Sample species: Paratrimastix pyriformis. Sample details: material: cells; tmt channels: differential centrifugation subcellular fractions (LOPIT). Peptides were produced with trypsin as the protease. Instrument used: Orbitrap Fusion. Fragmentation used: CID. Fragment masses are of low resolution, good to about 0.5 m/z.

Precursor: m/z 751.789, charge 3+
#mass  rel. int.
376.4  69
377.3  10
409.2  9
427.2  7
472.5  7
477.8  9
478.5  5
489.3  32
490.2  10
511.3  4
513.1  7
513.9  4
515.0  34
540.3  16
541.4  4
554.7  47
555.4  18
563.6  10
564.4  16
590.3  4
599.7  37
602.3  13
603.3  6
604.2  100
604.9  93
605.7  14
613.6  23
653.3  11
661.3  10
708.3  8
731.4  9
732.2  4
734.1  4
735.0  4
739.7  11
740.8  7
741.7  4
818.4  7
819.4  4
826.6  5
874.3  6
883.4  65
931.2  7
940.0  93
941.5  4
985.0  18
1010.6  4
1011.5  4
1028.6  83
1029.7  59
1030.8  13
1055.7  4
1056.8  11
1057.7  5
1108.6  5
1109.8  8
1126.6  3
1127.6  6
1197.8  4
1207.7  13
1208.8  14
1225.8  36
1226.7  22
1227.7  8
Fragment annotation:
376.4 → y_1+ +K(tmt)
489.3 → y_2+ +L
602.3 → y_3+ +L
731.4 → y_4+ +E
818.4 → y_5+ +S
1028.6 → y_7+ +PL
515.0 → y_7++
1127.6 → y_8+ +V
511.3 → b_3+ +(tmt)-PLA
477.8 → b_8++
1126.6 → b_10+ +AT
1225.8 → b_11+ +V
613.6 → b_11++
940.0 → b_17++
1010.6 → y_7-H2O+
1011.5 → y_7-NH3+
1108.6 → b_10-H2O+
554.7 → b_10-H2O++
1207.7 → b_11-H2O+
604.2 → b_11-H2O++
883.4 → b_7+ or b_16++
377.3 → y_1+ 13C
490.2 → y_2+ 13C
603.3 → y_3+ 13C
732.2 → y_4+ 13C
819.4 → y_5+ 13C
1029.7 → y_7+ 13C
1226.7 → b_11+ 13C
Interpretation: (tmt)-PLALDSGAATVPLSELLK(tmt)
Confidence: 0.99
Modifications: a TMT 6/10/11-plex tag on the N-terminus and a TMT 6/10/11-plex tag on K18 | Intensity explained: 65% | Bond coverage: 9 of 17 | Source protein: Pyruvate:ferredoxin oxidoreductase (PAPYR_13313, A0ABQ8U3Y7) | Residues: 86-103 | Neutral mass: 2252.345 Da | Peptide ends: one end was not made by the enzyme